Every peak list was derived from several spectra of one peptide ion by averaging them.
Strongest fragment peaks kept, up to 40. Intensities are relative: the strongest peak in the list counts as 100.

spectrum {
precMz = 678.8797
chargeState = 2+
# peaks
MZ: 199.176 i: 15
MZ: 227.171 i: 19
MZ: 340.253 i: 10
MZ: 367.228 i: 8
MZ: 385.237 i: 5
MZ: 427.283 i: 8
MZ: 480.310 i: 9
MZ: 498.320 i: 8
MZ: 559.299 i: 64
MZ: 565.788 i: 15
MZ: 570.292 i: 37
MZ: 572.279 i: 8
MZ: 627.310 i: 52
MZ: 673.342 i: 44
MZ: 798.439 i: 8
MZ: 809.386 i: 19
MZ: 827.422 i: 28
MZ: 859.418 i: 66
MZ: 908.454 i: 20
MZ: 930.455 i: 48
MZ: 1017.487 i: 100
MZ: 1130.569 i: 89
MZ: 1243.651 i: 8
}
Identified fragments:
199.176,a2
227.171,b2
340.253,b3
385.237,int(ILSA)
427.283,b4
480.310,b5-18
498.320,b5
559.299,y5
565.788,y10^2
673.342,y6
798.439,b7
859.418,y7
930.455,y8
1017.487,y9
1130.569,y10
1243.651,y11
Top hit: IILSAWNPSDLK - very strong, 99%
PTMs: none
Explained intensity: 75%
Bond coverage: 7 of 11
From protein: Bifunctional dihydrofolate reductase-thymidylate synthase (DRTS, O81395)
Protein positions: 385-396

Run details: Species of origin: Zea mays. Dissociation method: CID.